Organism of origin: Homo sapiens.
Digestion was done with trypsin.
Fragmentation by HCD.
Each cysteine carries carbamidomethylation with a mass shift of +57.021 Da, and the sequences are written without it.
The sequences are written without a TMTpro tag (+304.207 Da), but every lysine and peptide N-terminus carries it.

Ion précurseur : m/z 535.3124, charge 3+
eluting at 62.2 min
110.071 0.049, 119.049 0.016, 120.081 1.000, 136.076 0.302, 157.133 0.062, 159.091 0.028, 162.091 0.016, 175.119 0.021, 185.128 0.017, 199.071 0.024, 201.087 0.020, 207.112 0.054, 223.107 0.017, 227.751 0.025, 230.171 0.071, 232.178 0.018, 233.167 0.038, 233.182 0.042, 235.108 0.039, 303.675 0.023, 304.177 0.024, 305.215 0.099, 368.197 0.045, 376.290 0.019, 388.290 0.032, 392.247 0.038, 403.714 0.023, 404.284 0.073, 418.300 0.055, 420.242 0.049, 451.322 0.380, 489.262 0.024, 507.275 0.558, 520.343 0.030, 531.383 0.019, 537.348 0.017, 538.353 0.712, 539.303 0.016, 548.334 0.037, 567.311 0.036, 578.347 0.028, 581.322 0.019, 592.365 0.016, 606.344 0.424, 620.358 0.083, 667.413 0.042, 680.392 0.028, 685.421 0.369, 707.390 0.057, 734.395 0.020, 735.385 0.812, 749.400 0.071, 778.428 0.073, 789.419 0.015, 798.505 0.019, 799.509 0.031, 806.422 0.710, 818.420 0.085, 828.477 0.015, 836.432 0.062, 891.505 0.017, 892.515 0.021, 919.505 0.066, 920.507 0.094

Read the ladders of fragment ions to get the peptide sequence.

The precursor m/z of 535.3124 at charge 3+ translates to a neutral mass of 1602.915 Da.

y ions: C-terminus first, starting mass water plus a proton (19.018):
y1 451.322: +432.304 = K(+304.21)
y2 538.353: +87.031 = S
y3 685.421: +147.068 = F
y4 798.505: +113.084 = L/I
Whole peptide (MH+) minus the last y ion: 805.42 = an open gap

From a start of one proton (1.007), the b ions read from the N-terminal end:
b1 392.247: +391.240 = S with the terminal +304.21
b2 507.275: +115.028 = D
b3 606.344: +99.069 = V
b4 735.385: +129.041 = E
b5 806.422: +71.037 = A
b6 919.505: +113.083 = L/I
Subtracting water and the last b ion from MH+: 666.41 = an open gap

Assigned peptide SDVEAIFSK, theoretical mass 1602.911 Da. Telling L from I takes more than these masses.

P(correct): 99%
Labelled peaks: 120.081 is imm(F), 157.133 is int AI-CO, 185.128 is int AI, 201.087 is int EA, 207.112 is int FS-CO, 235.108 is int FS, 305.215 is intact tag, 392.247 is b1, 451.322 is y1, 489.262 is b2-H2O, 507.275 is b2, 520.343 is y2-H2O, 538.353 is y2, 578.347 is a3, 606.344 is b3, 667.413 is y3-H2O, 685.421 is y3, 707.390 is a4, 735.385 is b4, 778.428 is a5, 798.505 is y4, 806.422 is b5, 919.505 is b6